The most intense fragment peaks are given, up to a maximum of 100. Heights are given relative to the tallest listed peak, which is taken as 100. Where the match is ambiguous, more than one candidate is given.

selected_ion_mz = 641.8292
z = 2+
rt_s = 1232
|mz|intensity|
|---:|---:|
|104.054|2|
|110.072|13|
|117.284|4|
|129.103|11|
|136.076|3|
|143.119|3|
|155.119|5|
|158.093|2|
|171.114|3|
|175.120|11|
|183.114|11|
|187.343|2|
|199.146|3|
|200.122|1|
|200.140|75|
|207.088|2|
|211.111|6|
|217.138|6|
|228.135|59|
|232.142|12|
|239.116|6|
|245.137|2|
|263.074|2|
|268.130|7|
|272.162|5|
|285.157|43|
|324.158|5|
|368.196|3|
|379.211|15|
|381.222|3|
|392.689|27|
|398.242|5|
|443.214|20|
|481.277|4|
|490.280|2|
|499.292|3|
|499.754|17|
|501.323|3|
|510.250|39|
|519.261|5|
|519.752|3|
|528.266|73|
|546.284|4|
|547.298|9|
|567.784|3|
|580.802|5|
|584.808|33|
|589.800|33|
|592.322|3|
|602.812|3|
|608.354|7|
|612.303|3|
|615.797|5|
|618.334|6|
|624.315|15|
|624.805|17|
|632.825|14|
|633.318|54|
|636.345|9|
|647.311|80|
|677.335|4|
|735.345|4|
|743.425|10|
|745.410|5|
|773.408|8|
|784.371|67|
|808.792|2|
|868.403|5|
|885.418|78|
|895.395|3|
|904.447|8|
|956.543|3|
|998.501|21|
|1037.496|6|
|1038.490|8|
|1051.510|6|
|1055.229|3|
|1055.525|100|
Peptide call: NLGLTHHMFGR [almost certain]
Modified residues: none
Chemical formula: C56H87N19O14S
Precursor error: +3.0 ppm
Matched intensity: 83%
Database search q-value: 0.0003
Marked peaks: {"1055.525": "y9+", "647.311": "y5+", "885.418": "y7+", "200.140": "a2+", "528.266": "y9++", "784.371": "y6+", "228.135": "b2+", "633.318": "precursor-NH3++", "285.157": "b3+", "510.250": "y4+", "584.808": "y10++", "392.689": "y6++", "998.501": "y8+", "443.214": "y7++", "499.754": "y8++", "379.211": "y3+", "632.825": "precursor-H2O++", "110.072": "imm H", "232.142": "y2+", "175.120": "y1+", "636.345": "b6+", "904.447": "b8+", "1038.490": "y9-NH3+", "773.408": "b7+", "268.130": "b3-NH3+", "608.354": "a6+", "211.111": "b2-NH3+", "618.334": "b6-H2O+", "1051.510": "b9+", "239.116": "internal TH", "519.261": "y9-H2O++", "745.410": "a7+", "398.242": "b4+", "324.158": "y5++", "272.162": "internal GLT", "481.277": "b5-H2O+", "143.119": "internal LG-CO", "499.292": "b5+", "171.114": "internal LG", "519.752": "y9-NH3++", "158.093": "y1-NH3+", "104.054": "imm M"}

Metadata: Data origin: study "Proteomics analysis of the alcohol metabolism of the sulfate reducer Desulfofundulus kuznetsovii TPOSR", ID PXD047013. Species of origin: Desulfofundulus sp. TPOSR. Experimental condition: strain: TPOSR (DSM 110707); genome: GCF_011393055.1; material: cells; treatment: lactate (20 mM) as electron donor; time: mid-exponential phase. The digest was prepared with trypsin. The instrument in this experiment was Orbitrap Exploris 480; ions were fragmented by HCD.